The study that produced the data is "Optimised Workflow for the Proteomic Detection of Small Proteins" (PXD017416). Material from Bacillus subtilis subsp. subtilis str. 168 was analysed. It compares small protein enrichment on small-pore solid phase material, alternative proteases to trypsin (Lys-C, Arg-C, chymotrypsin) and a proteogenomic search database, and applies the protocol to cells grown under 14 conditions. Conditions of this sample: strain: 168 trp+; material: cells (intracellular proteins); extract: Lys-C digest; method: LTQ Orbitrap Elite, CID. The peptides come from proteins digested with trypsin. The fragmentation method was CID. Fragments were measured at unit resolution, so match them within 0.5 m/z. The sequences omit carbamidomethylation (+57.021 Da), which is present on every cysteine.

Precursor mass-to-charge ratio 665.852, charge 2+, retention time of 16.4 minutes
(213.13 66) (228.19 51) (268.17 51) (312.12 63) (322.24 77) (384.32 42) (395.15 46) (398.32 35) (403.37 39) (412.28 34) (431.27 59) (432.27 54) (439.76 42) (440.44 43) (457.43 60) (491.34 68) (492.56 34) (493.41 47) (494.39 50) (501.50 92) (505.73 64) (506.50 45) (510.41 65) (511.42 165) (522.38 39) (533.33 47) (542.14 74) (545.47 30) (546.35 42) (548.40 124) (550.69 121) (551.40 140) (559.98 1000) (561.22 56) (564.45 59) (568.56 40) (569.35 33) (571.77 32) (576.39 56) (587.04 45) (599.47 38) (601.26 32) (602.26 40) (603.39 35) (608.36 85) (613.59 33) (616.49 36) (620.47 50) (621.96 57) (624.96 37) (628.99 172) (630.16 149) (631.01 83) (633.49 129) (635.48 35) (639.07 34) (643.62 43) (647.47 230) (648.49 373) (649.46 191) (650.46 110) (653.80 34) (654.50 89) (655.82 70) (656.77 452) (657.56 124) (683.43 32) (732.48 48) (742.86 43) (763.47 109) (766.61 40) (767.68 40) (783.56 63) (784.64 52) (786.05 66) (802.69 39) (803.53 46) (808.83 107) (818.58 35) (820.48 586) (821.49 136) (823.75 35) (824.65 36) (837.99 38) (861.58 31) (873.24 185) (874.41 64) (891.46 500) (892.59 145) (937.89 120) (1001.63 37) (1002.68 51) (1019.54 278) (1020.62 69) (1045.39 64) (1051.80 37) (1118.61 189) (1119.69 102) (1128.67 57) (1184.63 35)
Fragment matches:
- 559.98: y11++
- 820.48: y8
- 891.46: y9
- 656.77: p-H2O++
- 1019.54: y10
- 1118.61: y11
- 511.42: b5
- 892.59: y9 iso1
- 551.40: b6-NH3
- 821.49: y8 iso1
- 548.40: y5
- 763.47: y7
- 1119.69: y11 iso1
- 501.50: y10-H2O++
- 654.50: a7
- 1020.62: y10 iso1
- 491.34: y4
- 783.56: b8
- 494.39: b5-NH3
- 493.41: b5-H2O
- 440.44: b4
- 568.56: b6
- 1001.63: y10-H2O
- 1184.63: b12
Candidates, best first:
  LVVQAGNTGTQDK	high
Modifications: none
Molecular formula: C55H95N17O21
Theoretical neutral mass: 1329.6888 Da
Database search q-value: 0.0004
Source protein: Flagellin (hag, P02968)
Termini: one end was not made by the enzyme
Order taken from the database: L1-V2, N7-T8, T10-D12